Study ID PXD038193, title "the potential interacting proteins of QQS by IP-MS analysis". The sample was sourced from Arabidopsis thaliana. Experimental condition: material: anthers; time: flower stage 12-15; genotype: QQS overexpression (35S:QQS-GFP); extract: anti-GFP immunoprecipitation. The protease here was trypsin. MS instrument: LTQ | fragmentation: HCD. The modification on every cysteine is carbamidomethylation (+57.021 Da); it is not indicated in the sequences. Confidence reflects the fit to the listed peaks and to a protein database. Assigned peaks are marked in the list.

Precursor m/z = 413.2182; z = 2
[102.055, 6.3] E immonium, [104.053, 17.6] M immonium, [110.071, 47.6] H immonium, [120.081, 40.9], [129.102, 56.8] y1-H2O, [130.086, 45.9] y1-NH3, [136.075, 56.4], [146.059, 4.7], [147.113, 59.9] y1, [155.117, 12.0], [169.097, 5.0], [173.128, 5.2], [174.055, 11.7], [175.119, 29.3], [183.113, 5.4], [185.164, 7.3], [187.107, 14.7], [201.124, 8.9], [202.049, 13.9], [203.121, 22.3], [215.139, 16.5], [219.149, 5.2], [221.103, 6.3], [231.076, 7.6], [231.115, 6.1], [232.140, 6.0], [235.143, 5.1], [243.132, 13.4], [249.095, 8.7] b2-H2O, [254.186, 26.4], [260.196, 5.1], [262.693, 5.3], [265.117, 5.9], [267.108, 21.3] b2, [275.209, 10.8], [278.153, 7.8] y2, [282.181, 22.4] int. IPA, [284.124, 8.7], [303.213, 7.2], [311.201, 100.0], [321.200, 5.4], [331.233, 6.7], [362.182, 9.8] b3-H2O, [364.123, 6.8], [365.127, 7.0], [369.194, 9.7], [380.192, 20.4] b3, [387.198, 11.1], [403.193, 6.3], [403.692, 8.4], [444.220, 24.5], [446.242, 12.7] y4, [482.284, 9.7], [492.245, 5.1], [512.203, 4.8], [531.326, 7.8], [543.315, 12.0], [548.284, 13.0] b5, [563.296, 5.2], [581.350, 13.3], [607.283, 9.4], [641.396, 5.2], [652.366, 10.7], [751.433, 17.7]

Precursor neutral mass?
The m/z less the proton mass (1.00728), all multiplied by 2, is 824.422 Da.

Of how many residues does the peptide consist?
7 residues long.

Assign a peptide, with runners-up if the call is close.
HEIPAMK
How sure: 85%
Not ruled out: something else (15%)